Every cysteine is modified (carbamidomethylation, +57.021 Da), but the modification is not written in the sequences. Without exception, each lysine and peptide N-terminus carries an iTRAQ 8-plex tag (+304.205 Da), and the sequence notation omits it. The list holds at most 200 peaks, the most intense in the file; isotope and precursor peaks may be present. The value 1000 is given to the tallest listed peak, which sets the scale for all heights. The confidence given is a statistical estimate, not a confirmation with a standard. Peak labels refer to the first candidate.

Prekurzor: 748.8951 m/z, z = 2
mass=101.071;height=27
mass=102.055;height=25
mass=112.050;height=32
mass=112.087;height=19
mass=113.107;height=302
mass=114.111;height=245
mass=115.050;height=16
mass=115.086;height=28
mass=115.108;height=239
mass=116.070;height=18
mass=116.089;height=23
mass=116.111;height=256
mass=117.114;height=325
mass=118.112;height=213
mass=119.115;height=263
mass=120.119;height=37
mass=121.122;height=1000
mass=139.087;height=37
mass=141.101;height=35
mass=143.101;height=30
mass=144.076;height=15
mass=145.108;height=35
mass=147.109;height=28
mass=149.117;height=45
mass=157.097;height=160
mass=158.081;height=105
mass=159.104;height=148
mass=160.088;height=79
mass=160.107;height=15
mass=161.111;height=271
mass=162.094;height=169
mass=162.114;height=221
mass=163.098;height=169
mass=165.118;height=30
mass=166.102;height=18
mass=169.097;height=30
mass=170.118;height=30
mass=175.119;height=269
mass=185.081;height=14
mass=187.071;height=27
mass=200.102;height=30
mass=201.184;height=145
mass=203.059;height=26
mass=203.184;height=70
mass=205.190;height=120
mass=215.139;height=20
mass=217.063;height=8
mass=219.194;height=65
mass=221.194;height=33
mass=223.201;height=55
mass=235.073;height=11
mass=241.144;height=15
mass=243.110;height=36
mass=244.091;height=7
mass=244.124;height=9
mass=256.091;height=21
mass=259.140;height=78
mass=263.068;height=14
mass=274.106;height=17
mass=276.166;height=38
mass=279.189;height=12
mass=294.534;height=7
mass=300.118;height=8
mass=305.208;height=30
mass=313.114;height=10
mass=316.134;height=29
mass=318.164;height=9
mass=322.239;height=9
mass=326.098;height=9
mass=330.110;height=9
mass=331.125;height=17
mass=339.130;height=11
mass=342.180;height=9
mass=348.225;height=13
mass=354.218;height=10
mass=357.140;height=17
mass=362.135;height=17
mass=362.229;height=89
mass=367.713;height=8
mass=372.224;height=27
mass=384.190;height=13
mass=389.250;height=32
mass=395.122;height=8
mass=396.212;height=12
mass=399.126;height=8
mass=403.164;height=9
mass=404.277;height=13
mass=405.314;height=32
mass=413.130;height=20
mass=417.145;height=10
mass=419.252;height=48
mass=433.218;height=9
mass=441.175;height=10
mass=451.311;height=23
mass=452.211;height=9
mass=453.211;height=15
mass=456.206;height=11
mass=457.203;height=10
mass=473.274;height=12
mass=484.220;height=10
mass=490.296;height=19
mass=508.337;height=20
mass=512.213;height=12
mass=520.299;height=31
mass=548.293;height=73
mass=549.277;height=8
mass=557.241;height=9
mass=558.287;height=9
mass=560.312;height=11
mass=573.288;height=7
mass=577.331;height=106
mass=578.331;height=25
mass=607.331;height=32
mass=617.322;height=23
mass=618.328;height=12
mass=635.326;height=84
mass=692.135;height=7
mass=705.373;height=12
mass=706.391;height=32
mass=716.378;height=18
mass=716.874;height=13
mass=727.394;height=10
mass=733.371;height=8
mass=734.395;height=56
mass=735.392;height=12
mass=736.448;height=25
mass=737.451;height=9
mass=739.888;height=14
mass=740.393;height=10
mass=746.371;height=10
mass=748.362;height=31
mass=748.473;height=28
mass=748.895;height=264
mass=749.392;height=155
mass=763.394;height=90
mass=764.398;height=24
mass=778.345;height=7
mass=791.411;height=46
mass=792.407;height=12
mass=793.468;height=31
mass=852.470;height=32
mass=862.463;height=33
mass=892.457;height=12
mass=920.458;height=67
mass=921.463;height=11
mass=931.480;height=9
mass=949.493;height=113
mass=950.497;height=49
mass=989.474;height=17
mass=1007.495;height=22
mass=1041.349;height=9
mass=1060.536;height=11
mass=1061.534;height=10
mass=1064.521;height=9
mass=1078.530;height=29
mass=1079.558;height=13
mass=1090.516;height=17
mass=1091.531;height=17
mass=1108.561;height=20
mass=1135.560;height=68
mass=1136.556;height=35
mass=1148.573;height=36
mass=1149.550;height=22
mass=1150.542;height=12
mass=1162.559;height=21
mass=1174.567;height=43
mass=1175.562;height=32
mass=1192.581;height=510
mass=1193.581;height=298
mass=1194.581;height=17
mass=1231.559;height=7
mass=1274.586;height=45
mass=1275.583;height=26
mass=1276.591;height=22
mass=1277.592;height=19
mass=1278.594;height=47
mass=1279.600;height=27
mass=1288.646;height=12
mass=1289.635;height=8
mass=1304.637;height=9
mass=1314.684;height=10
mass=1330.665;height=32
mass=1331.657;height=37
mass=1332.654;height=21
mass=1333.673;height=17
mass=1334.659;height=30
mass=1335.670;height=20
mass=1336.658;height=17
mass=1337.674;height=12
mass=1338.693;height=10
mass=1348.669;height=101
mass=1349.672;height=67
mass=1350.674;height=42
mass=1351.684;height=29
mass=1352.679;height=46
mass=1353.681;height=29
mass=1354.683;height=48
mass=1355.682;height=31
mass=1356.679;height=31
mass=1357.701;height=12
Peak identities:
m/z 175.119: y1
m/z 276.166: y2
m/z 389.250: y3
m/z 490.296: y4
m/z 577.331: y5
m/z 763.394: y7
m/z 862.463: y8
m/z 949.493: y9
m/z 1078.530: y10
m/z 1135.560: y11
m/z 362.229: b1
m/z 419.252: b2
m/z 548.293: b3
m/z 635.326: b4
m/z 734.395: b5
m/z 791.411: b6
m/z 920.458: b7
m/z 1007.495: b8
m/z 259.140: y2-NH3
m/z 372.224: y3-NH3
m/z 473.274: y4-NH3
m/z 560.312: y5-NH3
m/z 746.371: y7-NH3
m/z 931.480: y9-H2O
m/z 1060.536: y10-H2O
m/z 617.322: b4-H2O
m/z 716.378: b5-H2O
m/z 989.474: b8-H2O
m/z 1090.516: b9-H2O
m/z 520.299: a3
m/z 607.331: a4
m/z 739.888: prec-H2O²⁺
m/z 748.895: prec²⁺
m/z 102.055: imm E
m/z 112.087: imm R-NH3
m/z 113.107: reporter ion
m/z 114.111: reporter ion
m/z 115.108: reporter ion
m/z 116.111: reporter ion
m/z 117.114: reporter ion
m/z 118.112: reporter ion
m/z 119.115: reporter ion
m/z 120.119: reporter ion
m/z 121.122: reporter ion
m/z 578.331: y5 M+1
m/z 618.328: b4-H2O M+1
m/z 735.392: b5 M+1
m/z 740.393: prec-H2O²⁺ M+1
m/z 749.392: prec²⁺ M+1
m/z 764.398: y7 M+1
m/z 921.463: b7 M+1
m/z 950.497: y9 M+1
m/z 1061.534: y10-H2O M+1
m/z 1136.556: y11 M+1
Proposed sequence: GGESVGQ[Deamidated]STLTR
Probability correct: 99%
Precursor mass error: -1.9 ppm
Explained intensity: 49%
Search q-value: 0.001
Protein: Cytochrome b6 (petB, A0T0B8)
Species: Phaeodactylum tricornutum
Precursor neutral mass: 1495.776 Da

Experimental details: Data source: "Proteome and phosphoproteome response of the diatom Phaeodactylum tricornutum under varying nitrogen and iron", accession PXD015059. Species sampled: Phaeodactylum tricornutum. Conditions of this sample: material: cells. Digestion protease: trypsin. The data come from LTQ Orbitrap Velos.